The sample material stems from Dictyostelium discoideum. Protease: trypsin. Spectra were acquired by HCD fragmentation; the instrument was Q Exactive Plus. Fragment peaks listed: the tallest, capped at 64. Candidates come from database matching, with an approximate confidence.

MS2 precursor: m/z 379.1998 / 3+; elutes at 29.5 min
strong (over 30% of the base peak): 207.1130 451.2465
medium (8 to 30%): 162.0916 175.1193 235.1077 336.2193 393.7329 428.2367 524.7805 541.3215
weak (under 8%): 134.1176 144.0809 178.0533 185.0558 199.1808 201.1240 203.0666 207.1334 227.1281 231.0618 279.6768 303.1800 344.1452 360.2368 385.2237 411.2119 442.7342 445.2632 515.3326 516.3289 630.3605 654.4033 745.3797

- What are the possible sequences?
  SFDDLINRR
Probability: 0.99

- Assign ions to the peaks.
  175.12 (y1) | 203.07 (internal-DD-CO) | 207.11 (a2) | 231.06 (internal-DD) | 235.11 (b2) | 279.68 (y4^2) | 336.22 (y5^2) | 344.15 (internal-DDL) | 385.22 (y6-NH3^2) | 393.73 (y6^2) | 428.24 (y3-NH3) | 442.73 (y7-NH3^2) | 445.26 (y3) | 451.25 (y7^2) | 524.78 (y8^2) | 541.32 (y4-NH3) | 654.40 (y5-NH3)

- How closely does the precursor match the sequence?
  Using the theoretical m/z of 379.2000, one obtains an error of -0.5 ppm.